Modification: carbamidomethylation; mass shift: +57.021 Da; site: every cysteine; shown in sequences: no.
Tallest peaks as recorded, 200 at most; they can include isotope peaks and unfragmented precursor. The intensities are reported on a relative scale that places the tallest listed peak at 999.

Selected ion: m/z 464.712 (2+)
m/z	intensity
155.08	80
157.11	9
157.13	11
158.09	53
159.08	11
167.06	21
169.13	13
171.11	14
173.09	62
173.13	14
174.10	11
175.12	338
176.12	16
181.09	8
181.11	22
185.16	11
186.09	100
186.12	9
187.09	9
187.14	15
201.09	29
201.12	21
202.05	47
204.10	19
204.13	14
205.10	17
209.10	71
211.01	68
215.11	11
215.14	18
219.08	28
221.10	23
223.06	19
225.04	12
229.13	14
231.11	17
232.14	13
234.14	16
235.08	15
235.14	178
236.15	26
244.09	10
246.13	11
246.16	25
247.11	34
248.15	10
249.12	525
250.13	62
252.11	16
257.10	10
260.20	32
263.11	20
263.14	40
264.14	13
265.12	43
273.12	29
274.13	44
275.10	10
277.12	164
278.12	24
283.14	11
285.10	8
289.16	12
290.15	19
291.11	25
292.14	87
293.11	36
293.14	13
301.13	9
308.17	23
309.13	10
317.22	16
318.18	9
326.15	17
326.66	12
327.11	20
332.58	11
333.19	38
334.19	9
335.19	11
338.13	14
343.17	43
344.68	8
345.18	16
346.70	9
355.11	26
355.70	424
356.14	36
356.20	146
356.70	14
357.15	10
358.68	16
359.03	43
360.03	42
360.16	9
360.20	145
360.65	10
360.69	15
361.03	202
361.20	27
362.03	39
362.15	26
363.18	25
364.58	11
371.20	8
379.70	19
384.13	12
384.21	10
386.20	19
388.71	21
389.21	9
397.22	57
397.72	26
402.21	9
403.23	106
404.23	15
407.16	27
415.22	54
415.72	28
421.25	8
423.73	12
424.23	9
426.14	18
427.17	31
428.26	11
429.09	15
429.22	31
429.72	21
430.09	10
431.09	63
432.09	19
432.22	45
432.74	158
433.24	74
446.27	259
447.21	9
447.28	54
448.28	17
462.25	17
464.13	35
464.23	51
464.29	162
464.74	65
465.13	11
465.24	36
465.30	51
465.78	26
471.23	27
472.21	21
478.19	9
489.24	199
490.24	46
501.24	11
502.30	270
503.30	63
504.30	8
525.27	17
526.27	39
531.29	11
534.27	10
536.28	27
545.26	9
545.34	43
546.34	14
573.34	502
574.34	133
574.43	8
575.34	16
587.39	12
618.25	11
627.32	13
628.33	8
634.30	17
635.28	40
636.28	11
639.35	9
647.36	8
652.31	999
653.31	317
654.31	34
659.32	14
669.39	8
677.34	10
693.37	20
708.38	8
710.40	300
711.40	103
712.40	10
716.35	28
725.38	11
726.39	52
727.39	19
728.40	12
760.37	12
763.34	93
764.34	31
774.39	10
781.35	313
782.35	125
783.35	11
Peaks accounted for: 157.11 y1-H2O, 158.09 y1-NH3, 175.12 y1, 176.12 y1 13C, 229.13 y2-NH3, 246.16 y2, 249.12 a2, 250.13 a2 13C, 277.12 b2, 278.12 b2 13C, 326.66 y5++, 343.17 y3-NH3, 360.20 y3, 407.16 YEN internal, 471.23 y4-H2O, 472.21 y4-NH3, 478.19 YENA internal, 489.24 y4, 490.24 y4 13C, 634.30 y5-H2O, 635.28 y5-NH3, 636.28 y5-NH3 13C, 652.31 y5, 653.31 y5 13C, 654.31 y5 13C2, 763.34 y6-H2O, 764.34 y6-H2O 13C, 781.35 y6, 782.35 y6 13C, 783.35 y6 13C2
Possible peptides:
* FEYENAR: 99%
Modifications: none | Monoisotopic mass: 927.4086 Da | Explained intensity: 36%
Probable co-eluting peptide: AM(ox)HAVIDR, charge 2, m/z 464.74; its peaks: 219.08 b2, 290.15 y2, 356.14 b3, 403.23 y3, 427.17 b4, 502.30 y4, 573.34 y5, 710.40 y6

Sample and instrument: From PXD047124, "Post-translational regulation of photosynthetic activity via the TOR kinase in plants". Sample source (organism): Nicotiana benthamiana. Sample conditions: material: leaf; treatment: biotin labelling; time: 2 h; extract: streptavidin enrichment of biotinylated proteins. The proteins underwent trypsin digestion. Fragmentation was carried out by HCD, with Q Exactive as the instrument.